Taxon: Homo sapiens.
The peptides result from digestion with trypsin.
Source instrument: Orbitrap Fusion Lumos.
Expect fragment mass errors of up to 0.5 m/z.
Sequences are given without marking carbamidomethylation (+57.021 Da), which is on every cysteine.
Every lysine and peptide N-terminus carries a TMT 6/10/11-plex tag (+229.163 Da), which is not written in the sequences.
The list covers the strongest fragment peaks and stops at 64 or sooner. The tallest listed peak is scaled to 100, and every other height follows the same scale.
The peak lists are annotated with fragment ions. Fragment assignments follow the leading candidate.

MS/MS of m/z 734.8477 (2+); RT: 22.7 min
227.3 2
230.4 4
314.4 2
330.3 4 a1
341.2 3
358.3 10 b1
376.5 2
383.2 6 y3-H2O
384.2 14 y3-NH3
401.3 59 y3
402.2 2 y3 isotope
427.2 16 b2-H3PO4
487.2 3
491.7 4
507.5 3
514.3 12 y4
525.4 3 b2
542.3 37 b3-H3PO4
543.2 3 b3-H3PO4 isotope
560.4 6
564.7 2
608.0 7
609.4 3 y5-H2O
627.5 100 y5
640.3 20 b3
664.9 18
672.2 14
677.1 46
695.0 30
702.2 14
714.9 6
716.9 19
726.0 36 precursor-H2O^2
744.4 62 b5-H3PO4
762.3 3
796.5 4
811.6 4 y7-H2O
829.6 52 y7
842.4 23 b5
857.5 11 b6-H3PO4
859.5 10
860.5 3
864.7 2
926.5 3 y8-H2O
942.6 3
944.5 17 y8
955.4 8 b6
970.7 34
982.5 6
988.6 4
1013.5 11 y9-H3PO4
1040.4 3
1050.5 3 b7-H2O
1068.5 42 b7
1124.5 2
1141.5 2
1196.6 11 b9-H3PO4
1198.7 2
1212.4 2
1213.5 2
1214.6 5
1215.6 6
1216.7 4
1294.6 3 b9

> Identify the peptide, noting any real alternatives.
1. QS(ph)DSDLIPER (confidence 99%)

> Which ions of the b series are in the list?
b1, b2, b3, b5, b6, b7 and b9.

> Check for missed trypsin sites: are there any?
No.

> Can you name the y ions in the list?
y3, y4, y5, y7 and y8.